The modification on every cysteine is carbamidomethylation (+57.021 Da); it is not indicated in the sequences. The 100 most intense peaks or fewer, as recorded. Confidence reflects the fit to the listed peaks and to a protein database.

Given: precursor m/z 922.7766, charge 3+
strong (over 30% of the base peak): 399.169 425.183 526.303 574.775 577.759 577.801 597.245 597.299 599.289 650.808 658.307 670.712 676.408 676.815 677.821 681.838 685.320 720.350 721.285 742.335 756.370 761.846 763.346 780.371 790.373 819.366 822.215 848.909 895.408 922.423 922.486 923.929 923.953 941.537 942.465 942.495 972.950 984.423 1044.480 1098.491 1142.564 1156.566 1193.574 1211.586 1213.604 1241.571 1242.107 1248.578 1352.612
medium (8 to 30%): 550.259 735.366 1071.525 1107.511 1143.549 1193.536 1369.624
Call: GINPNHSYNTISVGGNAEFNEGIFSK, 0.90
Modifications: none
Chemical formula: C121H180N34O41
Calculated mass: 2765.3045 Da
Mass error: +1.2 ppm
Intensity explained: 23%
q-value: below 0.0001
Measured neutral mass: 2765.308 Da
Interpreted peaks: 848.909 [b17²⁺]; 685.320 [y13²⁺]; 756.370 [b15²⁺]; 597.299 [b11-H2O²⁺]; 1098.491 [b10]; 942.465 [y18²⁺]; 1352.612 [y13-NH3]; 1193.574 [b23²⁺]; 676.815 [y13-NH3²⁺]; 720.350 [b7]; 1211.586 [b11]; 1241.571 [y23²⁺]; 1369.624 [y13]

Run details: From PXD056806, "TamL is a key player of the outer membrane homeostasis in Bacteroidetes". The sample material stems from Flavobacterium johnsoniae. Recorded for this sample: medium: CYE medium. Enzyme: trypsin. MS instrument: timsTOF Pro.